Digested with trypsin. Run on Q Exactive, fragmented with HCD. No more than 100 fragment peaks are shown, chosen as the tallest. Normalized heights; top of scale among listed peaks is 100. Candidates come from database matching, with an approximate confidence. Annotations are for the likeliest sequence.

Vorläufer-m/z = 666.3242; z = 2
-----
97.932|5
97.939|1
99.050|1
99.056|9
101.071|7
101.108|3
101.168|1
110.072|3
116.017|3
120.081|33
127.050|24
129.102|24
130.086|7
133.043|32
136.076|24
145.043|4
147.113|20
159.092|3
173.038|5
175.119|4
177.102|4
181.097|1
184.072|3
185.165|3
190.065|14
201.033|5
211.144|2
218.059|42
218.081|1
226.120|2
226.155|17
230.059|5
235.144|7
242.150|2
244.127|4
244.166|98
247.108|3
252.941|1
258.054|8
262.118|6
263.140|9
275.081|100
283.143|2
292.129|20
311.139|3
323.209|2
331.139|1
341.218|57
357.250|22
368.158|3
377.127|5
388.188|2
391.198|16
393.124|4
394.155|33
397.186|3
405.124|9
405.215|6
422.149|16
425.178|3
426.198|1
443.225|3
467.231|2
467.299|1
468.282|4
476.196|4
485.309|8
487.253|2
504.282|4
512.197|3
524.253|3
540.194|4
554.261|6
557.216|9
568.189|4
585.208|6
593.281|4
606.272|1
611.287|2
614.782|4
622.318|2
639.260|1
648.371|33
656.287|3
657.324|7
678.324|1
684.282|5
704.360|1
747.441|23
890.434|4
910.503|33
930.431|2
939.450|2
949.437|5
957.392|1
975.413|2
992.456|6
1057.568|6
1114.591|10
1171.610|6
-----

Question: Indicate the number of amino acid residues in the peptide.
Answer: Residue count: 11.

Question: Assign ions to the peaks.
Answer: 147.113 = y1, 244.166 = y2, 357.250 = y3, 485.309 = y4, 648.371 = y5, 747.441 = y6, 910.503 = y7, 1057.568 = y8, 1114.591 = y9, 1171.610 = y10, 218.059 = b2, 275.081 = b3, 422.149 = b4, 585.208 = b5, 684.282 = b6, 129.102 = y1-H2O, 130.086 = y1-NH3, 226.155 = y2-H2O, 467.299 = y4-H2O, 468.282 = y4-NH3, 957.392 = b8-H2O, 133.043 = a1, 190.065 = a2, 394.155 = a4, 557.216 = a5, 656.287 = a6, 657.324 = p-H2O^2+, 211.144 = LP internal, 235.144 = YV-CO internal, 242.150 = QL internal, 262.118 = GGF internal, 263.140 = YV internal, 283.143 = FY-CO internal, 292.129 = YQ internal, 311.139 = FY internal, 368.158 = GFY internal, 391.198 = VYQ internal, 405.215 = YQL internal, 467.231 = GFYV internal, 504.282 = VYQL internal, 554.261 = YVYQ internal, 101.071 = Imm-Q, 101.108 = Imm-K, 120.081 = Imm-F, 136.076 = Imm-Y

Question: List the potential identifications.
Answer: C(+57.02)GGFYVYQLPK
Confidence: confident, 99%

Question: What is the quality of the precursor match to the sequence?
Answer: Computed m/z 666.3263, giving -3.1 ppm error.

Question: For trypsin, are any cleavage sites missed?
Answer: No site was missed.

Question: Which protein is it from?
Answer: Cadherin domain-containing protein (NEMVEDRAFT_v1g207195, A7S5P0), residues 142 to 152 (shared; other genes: 15).

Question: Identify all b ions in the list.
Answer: b2, b3, b4, b5 and b6.